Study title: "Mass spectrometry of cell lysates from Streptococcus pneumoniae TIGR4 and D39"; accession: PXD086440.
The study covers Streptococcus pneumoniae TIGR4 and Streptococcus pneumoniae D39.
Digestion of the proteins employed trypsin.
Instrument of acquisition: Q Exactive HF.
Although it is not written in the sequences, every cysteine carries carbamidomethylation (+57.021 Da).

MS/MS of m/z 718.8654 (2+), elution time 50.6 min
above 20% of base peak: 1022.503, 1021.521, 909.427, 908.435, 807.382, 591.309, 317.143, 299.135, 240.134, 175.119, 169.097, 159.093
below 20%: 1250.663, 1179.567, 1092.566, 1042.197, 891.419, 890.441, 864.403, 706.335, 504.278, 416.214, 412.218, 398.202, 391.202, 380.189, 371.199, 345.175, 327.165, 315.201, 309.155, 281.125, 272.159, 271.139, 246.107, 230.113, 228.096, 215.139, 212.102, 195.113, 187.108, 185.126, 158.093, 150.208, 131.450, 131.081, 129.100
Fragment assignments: y1+ (175.119), y4+ (504.278), y5+ (591.309), y6+ (706.335), y7+ (807.382), y8+ (908.435), y9+ (1021.521), y10+ (1092.566), y11+ (1179.567), b2+ (187.108), b4+ (345.175), b5+ (416.214), y1-NH3+ (158.093), y8-NH3+ (891.419), b2-H2O+ (169.097), b3-H2O+ (240.134), b4-H2O+ (327.165), b5-H2O+ (398.202), int AI (185.126), int ASA-H2O (212.102), int IT (215.139), int SAS-H2O (228.096), int ASA (230.113), int SAS (246.107), int SAI (272.159), int SASA (317.143)
Top candidate: VSASAITTDSLTDR
Match confidence: near certain
PTMs: none; Theoretical neutral mass: 1435.7155 Da; Error: +0.6 ppm; Matched intensity: 71%; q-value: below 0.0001; Protein match: Cell wall-associated serine protease PrtA (prtA, A0A0H2ZRA8); Location: 828-841